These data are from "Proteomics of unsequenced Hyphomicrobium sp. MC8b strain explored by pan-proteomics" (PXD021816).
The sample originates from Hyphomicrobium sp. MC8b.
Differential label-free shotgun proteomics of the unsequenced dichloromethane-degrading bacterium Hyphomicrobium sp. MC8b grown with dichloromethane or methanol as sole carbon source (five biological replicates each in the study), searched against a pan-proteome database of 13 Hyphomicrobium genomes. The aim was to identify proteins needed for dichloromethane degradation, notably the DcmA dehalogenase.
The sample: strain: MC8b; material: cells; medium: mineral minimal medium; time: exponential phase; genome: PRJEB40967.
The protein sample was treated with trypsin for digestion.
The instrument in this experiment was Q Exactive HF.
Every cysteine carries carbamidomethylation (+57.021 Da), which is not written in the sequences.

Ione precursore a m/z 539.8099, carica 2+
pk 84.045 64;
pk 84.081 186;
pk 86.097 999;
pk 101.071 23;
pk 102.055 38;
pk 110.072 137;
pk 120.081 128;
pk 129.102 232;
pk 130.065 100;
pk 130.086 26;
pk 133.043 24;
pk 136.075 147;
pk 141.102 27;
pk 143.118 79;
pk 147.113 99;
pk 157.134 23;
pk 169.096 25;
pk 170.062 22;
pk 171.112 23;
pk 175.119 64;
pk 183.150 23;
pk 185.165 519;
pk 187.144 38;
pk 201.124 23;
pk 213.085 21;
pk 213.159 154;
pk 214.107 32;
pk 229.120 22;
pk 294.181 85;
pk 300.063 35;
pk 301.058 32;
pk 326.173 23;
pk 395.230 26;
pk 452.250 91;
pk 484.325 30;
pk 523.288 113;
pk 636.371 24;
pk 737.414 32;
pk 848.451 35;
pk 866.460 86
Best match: IVETIAGTFK [99%]
PTMs: none; Monoisotopic mass: 1077.6070 Da; Explained intensity: 76%; Bonds covered: 8 of 9; Protein match: Helicase (SAMN04488557_3324, A0A1I7NT38); Neutral mass: 1077.605 Da; Residues the ladder does not order: I1-V2
Marked peaks: imm(L/I) 86.097, a2 185.165, y1-H2O 129.102, imm(K-NH3) 84.081, b2 213.159, imm(F) 120.081, y5 523.288, y1 147.113, y4 452.250, y8 866.460, y2 294.181, imm(E-H2O) 84.045, imm(E) 102.055, y8-H2O 848.451, y7 737.414, y3 395.230, y1-NH3 130.086, y6 636.371, int VE-CO 201.124, int VE 229.120